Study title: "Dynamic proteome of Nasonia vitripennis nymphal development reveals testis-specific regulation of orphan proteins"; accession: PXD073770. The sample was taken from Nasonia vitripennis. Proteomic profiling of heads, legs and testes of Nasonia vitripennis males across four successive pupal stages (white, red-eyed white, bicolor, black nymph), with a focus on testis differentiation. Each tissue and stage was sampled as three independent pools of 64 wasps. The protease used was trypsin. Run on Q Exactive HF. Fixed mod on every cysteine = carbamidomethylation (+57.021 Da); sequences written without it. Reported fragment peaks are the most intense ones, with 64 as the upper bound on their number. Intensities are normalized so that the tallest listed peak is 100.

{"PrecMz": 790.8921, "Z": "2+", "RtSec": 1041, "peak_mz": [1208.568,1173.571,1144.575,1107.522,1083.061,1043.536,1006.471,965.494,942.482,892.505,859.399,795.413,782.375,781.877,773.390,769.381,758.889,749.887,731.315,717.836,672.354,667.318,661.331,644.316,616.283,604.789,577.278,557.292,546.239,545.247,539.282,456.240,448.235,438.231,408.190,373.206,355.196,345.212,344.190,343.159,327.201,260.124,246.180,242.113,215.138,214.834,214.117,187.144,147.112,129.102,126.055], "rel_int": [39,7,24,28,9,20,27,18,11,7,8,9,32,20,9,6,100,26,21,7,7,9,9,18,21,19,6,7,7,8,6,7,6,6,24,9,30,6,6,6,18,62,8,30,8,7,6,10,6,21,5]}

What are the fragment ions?
129.102 = y1-H2O | 147.112 = y1 | 187.144 = int TI-CO | 215.138 = int TI | 242.113 = b3-H2O | 260.124 = b3 | 344.190 = y3-CH4SO | 345.212 = a4 | 355.196 = b4-H2O | 373.206 = b4 | 408.190 = y3 | 456.240 = b5-H2O | 545.247 = y4 | 557.292 = b6-H2O | 604.789 = y10^2 | 616.283 = y5 | 644.316 = b12^2 | 661.331 = y11^2 | 717.836 = b13^2 | 731.315 = y6 | 758.889 = prec-CH4SO^2 | 781.877 = prec-H2O^2 | 782.375 = prec-NH3^2 | 795.413 = y7-CH4SO | 859.399 = y7 | 965.494 = b9 | 1006.471 = y8 | 1107.522 = y9 | 1144.575 = y10-CH4SO | 1173.571 = b11 | 1208.568 = y10

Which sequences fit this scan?
TGTITTFKDAHNM[Oxidation]K
How sure: near certain

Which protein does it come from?
Tr-type G domain-containing protein (A0A7M7G7I0), residues 468 to 481.

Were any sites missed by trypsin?
1 missed, following K8.

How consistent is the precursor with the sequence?
We calculate m/z 790.8905, so the error is +2.0 ppm.